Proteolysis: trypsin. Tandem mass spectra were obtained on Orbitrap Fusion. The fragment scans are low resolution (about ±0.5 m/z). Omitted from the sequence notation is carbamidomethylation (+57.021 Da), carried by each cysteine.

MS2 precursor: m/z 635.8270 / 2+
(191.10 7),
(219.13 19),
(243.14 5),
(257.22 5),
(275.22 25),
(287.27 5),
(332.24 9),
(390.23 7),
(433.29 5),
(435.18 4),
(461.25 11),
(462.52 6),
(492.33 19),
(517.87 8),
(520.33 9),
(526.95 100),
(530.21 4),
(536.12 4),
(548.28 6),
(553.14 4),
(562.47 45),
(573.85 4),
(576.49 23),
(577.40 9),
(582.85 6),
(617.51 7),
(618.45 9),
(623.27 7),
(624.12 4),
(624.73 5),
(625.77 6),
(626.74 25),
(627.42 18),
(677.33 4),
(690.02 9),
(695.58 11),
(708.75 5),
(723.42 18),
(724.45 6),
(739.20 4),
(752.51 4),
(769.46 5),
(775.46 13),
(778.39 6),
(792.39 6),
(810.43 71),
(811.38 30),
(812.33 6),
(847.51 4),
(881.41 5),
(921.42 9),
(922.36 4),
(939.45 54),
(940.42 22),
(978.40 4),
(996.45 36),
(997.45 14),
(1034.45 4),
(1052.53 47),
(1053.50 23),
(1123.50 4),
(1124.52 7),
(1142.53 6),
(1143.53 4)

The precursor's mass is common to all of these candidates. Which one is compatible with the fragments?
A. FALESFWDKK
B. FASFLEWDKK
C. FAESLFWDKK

FALESFWDKK, choice A. b and y ions matched in the spectrum: 18 for A, 12 for B and 16 for C.

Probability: 99%
Identified fragments: 191.10 (a2); 219.13 (b2); 257.22 (y2-H2O); 275.22 (y2); 332.24 (b3); 390.23 (y3); 433.29 (a4); 461.25 (b4); 520.33 (a5); 526.95 (y8^2+); 530.21 (b5-H2O); 548.28 (b5); 562.47 (y9^2+); 576.49 (y4); 577.40 (y4 isotope); 626.74 (precursor-H2O^2+); 677.33 (b6-H2O); 723.42 (y5); 724.45 (y5 isotope); 792.39 (y6-H2O); 810.43 (y6); 811.38 (y6 isotope); 881.41 (b7); 921.42 (y7-H2O); 939.45 (y7); 940.42 (y7 isotope); 978.40 (b8-H2O); 996.45 (b8); 997.45 (b8 isotope); 1034.45 (y8-H2O); 1052.53 (y8); 1053.50 (y8 isotope); 1123.50 (y9); 1124.52 (b9)